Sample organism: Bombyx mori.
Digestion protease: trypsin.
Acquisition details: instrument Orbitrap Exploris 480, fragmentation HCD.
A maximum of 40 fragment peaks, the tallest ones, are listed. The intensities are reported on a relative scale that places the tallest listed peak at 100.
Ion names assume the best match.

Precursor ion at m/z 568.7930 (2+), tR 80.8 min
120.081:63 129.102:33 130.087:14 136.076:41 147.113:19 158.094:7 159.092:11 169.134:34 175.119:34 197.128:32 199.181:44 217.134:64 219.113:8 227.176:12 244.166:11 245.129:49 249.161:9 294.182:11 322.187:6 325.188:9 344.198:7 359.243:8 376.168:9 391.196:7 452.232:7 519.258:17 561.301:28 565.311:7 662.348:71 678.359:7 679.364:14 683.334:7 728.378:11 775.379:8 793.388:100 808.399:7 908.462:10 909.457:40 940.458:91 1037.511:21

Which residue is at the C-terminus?
That is arginine (R).

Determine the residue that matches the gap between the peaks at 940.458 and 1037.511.
Taking the difference yields 97.053, in agreement with proline (P), residue mass 97.053.

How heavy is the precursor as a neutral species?
1135.571 Da. Working: subtract the proton mass 1.00728 from the m/z, then multiply by 2.

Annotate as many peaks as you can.
y1 +R = 175.12, y3 +SE = 391.20, y5 +GL = 561.30, y6 +T = 662.35, y7 +M = 793.39, y8 +F = 940.46, y9 +P = 1037.51, y9++ = 519.26, b2 +VP = 197.13, b3 +F = 344.20, y1-NH3 = 158.09, y7-H2O = 775.38, b7-H2O = 728.38, a2 = 169.13, int. PF-CO = 217.13, int. PF = 245.13, int. PFM = 376.17, imm(F) = 120.08

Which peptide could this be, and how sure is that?
  VPFMTGLSER (confidence 0.99)

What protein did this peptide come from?
Carboxylic ester hydrolase (A0A8R2AXK6), residues 315 to 324.

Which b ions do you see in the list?
b2 and b3.